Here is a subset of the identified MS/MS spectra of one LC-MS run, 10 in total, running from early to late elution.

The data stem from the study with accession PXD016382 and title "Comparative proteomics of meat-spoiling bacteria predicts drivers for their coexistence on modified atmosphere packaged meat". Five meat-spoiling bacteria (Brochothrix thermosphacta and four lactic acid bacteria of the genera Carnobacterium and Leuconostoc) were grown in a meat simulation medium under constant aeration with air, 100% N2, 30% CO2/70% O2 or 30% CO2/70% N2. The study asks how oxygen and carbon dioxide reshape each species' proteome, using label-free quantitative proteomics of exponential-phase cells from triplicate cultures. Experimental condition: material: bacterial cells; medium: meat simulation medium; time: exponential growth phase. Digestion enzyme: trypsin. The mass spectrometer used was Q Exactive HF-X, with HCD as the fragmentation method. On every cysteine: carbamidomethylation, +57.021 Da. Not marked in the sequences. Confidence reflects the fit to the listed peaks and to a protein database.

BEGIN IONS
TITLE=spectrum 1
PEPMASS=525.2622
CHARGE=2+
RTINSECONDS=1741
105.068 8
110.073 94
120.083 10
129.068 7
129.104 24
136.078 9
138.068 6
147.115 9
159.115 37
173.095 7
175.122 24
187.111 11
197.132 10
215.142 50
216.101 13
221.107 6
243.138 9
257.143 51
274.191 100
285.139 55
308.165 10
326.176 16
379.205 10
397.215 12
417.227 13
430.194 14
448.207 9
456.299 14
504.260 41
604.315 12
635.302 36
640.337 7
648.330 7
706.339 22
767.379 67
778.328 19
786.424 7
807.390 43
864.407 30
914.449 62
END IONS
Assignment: EITAMSGGQR [99%]
Fragment assignments: 175.12 y1+ | 215.14 a2+ | 243.14 b2+ | 326.18 b3-H2O+ | 397.22 b4-H2O+ | 417.23 y4+ | 504.26 y5+ | 635.30 y6+ | 706.34 y7+ | 807.39 y8+
Another precursor seems to contribute: HFYTNDVR (2+), giving 274.19 y2+ | 285.14 b2+ | 448.21 b3+ | 604.32 y5+ | 767.38 y6+ | 778.33 b6+ | 914.45 y7+

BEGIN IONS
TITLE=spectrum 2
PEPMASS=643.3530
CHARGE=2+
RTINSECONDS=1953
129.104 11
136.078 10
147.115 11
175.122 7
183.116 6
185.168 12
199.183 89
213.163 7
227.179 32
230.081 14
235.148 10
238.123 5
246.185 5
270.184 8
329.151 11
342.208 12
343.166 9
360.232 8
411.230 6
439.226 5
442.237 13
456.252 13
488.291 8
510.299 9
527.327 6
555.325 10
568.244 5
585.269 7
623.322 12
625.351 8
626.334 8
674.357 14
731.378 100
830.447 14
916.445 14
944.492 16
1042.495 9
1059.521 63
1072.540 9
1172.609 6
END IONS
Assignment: IIDNVGGEQNVK [99%]
Fragment assignments: 129.10 y1-H2O+ | 147.12 y1+ | 199.18 a2+ | 227.18 b2+ | 230.08 int(DN) | 246.19 y2+ | 329.15 int(DNV) | 342.21 b3+ | 343.17 int(IDN) | 360.23 y3+ | 439.23 b4-NH3+ | 442.24 int(IDNV) | 456.25 b4+ | 488.29 y4+ | 527.33 a5+ | 555.33 b5+ | 674.36 y6+ | 731.38 y7+ | 830.45 y8+ | 944.49 y9+ | 1042.50 y10-NH3+ | 1059.52 y10+ | 1172.61 y11+

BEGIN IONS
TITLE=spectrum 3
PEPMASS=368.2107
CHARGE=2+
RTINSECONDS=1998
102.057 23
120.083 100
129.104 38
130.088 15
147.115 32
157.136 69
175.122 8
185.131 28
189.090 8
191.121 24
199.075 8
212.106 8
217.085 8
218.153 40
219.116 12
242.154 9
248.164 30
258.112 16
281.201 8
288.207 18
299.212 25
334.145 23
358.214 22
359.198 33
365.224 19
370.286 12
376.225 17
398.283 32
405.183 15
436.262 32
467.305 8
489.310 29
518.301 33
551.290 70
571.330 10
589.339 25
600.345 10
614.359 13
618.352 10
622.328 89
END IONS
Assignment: LADAFAK [99%]
Fragment assignments: 120.08 imm. F | 129.10 y1-H2O+ | 130.09 y1-NH3+ | 147.12 y1+ | 157.14 a2+ | 185.13 b2+ | 191.12 int(AF-CO) | 218.15 y2+ | 219.12 int(AF) | 258.11 int(ADA) | 334.15 int(DAF) | 365.22 y3+ | 405.18 int(ADAF) | 436.26 y4+ | 551.29 y5+ | 622.33 y6+
Another precursor seems to contribute: KGLVSEIQTK (3+), giving 248.16 y2+ | 299.21 b3+ | 376.23 y3+ | 398.28 b4+ | 489.31 y4+ | 614.36 b6+ | 618.35 y5+

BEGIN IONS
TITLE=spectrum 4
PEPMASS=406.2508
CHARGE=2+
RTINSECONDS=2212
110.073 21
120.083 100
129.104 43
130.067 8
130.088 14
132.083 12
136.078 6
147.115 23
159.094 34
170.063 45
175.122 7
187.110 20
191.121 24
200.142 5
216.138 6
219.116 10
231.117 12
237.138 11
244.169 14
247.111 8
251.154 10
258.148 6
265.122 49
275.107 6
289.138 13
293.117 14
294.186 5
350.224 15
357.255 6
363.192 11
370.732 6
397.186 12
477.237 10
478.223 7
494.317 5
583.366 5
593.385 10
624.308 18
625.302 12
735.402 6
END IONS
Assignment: AFVHLPK [99%]
Fragment assignments: 110.07 imm. H | 120.08 imm. F | 129.10 y1-H2O+ | 130.09 y1-NH3+ | 147.12 y1+ | 191.12 a2+ | 219.12 b2+ | 244.17 y2+ | 350.22 int(VHL) | 357.26 y3+ | 370.73 y6++ | 494.32 y4+ | 593.39 y5+

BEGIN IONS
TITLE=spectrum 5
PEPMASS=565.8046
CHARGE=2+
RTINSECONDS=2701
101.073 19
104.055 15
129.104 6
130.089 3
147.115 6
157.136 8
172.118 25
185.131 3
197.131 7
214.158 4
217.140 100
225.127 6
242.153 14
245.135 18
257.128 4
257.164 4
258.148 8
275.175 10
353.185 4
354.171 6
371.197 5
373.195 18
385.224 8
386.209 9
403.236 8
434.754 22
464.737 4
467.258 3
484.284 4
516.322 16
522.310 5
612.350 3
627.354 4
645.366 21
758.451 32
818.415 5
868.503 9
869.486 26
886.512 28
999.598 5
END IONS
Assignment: AIQWLEENK [90%]
Fragment assignments: 130.09 y1-NH3+ | 147.12 y1+ | 157.14 a2+ | 185.13 b2+ | 464.74 y7-H2O++ | 612.35 b5+ | 818.42 y6+

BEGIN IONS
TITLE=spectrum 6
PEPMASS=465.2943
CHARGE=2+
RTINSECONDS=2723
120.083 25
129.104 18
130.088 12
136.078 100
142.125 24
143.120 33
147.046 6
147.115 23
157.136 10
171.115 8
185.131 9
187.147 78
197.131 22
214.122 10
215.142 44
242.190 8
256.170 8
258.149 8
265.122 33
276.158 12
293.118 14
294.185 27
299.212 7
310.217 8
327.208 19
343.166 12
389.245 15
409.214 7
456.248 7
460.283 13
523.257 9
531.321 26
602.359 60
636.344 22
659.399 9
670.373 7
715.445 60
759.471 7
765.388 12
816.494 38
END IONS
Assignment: ITIAAALEK [99%]
Fragment assignments: 129.10 y1-H2O+ | 130.09 y1-NH3+ | 147.12 y1+ | 157.14 int(IA-CO) | 185.13 int(IA) | 187.15 a2+ | 197.13 b2-H2O+ | 214.12 int(AAA) | 215.14 b2+ | 256.17 int(IAA) | 258.15 y2-H2O+ | 276.16 y2+ | 310.22 b3-H2O+ | 327.21 int(IAAA) | 389.25 y3+ | 460.28 y4+ | 531.32 y5+ | 602.36 y6+ | 715.45 y7+ | 816.49 y8+

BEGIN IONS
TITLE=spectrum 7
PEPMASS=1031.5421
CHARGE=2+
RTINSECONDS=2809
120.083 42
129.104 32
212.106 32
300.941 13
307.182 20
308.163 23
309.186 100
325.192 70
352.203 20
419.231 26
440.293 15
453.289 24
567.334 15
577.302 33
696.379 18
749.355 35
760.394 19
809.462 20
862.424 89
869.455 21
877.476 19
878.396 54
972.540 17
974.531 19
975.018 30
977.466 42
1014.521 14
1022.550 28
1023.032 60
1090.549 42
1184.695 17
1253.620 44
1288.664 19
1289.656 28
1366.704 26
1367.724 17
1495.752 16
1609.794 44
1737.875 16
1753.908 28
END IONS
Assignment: NPLKNELYLVEGDSAGGSAK [99%]
Fragment assignments: 129.10 y1-H2O+ | 212.11 b2+ | 307.18 b3-H2O+ | 308.16 b3-NH3+ | 325.19 b3+ | 419.23 y5+ | 453.29 b4+ | 567.33 b5+ | 577.30 y7+ | 696.38 b6+ | 749.36 y9+ | 809.46 b7+ | 869.46 y17++ | 878.40 y10+ | 977.47 y11+ | 1023.03 prec-NH3++ | 1090.55 y12+ | 1184.70 b10+ | 1253.62 y13+ | 1366.70 y14+ | 1495.75 y15+ | 1609.79 y16+

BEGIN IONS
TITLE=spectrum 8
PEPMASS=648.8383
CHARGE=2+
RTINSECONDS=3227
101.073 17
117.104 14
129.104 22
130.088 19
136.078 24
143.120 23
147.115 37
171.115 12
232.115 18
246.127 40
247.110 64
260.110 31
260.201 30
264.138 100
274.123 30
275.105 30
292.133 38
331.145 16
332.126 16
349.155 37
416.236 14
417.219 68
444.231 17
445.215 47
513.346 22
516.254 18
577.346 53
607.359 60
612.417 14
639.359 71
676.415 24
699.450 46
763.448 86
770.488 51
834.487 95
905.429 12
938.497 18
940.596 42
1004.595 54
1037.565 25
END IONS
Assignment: VCVDIDSTLFK [90%]
Fragment assignments: 130.09 y1-NH3+ | 147.12 y1+ | 232.12 a2+ | 260.11 b2+ | 577.35 y5-H2O+ | 938.50 y8+ | 1037.57 y9+

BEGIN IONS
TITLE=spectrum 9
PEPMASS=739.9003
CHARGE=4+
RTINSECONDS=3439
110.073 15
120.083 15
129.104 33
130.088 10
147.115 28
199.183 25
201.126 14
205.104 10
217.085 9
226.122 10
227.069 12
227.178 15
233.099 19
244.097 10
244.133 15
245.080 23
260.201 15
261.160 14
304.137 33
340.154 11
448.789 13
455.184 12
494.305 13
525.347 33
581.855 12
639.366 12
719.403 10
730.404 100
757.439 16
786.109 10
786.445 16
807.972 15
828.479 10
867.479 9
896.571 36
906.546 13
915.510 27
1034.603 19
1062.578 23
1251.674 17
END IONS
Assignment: EDLDQSLLQYHPNLWHAPVGAVLVNK [90%]
Fragment assignments: 110.07 imm. H | 129.10 y1-H2O+ | 130.09 y1-NH3+ | 147.12 y1+ | 217.09 a2+ | 227.07 b2-H2O+ | 244.13 y2-NH3+ | 245.08 b2+ | 261.16 y2+ | 340.15 b3-H2O+ | 448.79 y9++ | 455.18 b4-H2O+ | 719.40 y19+++ | 786.11 y21+++ | 786.45 y21+++ isotope | 807.97 y15++ | 896.57 y9+
Another precursor seems to contribute: TMALFSATMPPAIK (2+), giving 233.10 b2+ | 260.20 y2+ | 304.14 b3+ | 525.35 y5+ | 757.44 y7+ | 828.48 y8+ | 915.51 y9+ | 1062.58 y10+

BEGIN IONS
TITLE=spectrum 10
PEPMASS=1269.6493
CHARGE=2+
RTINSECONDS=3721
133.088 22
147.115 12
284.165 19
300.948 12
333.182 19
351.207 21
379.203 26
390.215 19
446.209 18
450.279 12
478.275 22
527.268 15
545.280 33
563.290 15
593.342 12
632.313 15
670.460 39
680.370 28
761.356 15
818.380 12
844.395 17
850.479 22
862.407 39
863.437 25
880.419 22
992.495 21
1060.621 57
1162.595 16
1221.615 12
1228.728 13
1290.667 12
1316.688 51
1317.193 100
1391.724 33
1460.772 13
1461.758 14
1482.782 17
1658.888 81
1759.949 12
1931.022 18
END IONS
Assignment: GTGTFVSETPGISEDPLGLSFIADK [90%]
Fragment assignments: 147.12 y1+ | 333.18 y3+ | 446.21 b5-H2O+ | 545.28 b6-H2O+ | 563.29 b6+ | 593.34 y5+ | 632.31 b7-H2O+ | 680.37 y6+ | 761.36 b8-H2O+ | 850.48 y8+ | 862.41 b9-H2O+ | 880.42 b9+ | 1060.62 y10+ | 1391.72 y13+ | 1658.89 y16+ | 1759.95 y17+